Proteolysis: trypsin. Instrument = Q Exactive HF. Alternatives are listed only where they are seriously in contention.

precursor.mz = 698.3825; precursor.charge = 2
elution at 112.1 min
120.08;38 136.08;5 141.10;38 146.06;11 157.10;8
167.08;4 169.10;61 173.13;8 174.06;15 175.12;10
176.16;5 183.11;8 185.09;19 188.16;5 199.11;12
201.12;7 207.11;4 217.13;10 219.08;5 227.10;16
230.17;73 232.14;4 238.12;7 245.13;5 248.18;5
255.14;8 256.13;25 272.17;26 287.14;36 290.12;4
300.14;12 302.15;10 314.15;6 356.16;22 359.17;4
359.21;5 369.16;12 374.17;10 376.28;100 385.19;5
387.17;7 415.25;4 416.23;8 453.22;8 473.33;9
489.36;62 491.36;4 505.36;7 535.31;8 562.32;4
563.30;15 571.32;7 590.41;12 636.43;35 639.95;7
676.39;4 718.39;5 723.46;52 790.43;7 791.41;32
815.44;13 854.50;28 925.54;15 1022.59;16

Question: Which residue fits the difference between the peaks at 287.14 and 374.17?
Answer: The observed gap, 87.03, agrees with the residue mass of serine (S), 87.03.

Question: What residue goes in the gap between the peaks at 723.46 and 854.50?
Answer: The gap comes to 131.04. The residue that fits is methionine (M), residue mass 131.04.

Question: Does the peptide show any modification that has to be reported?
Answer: Yes, it carries acetylation on the N-terminus and a TMT 6/10/11-plex tag on K10.

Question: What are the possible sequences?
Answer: [Acetyl]-MLSPAMSFLK[TMT6plex]
Posterior probability: 0.99
Alternative assignments: n/a

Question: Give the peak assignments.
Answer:
  376.28 y1
  230.17 whole tag
  489.36 y2
  169.10 internal PA
  723.46 y4
  120.08 imm. F
  141.10 internal PA-CO
  287.14 b2
  636.43 y3
  854.50 y5
  256.13 internal SPA
  356.16 b3-H2O
  185.09 internal SP
  1022.59 y7
  925.54 y6
  174.06 b1
  300.14 internal PAM
  146.06 a1
  374.17 b3
  183.11 internal LS-H2O
  173.13 internal LS-CO
  157.10 internal SP-CO
  453.22 b4-H2O
  201.12 internal LS
  238.12 internal SPA-H2O
  387.17 internal SPAM
  219.08 internal MS
  290.12 internal AMS
  167.08 internal SP-H2O

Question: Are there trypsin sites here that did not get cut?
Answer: There are none.

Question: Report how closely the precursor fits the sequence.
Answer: m/z calculated: 698.3825. Resulting error: 0.0 ppm.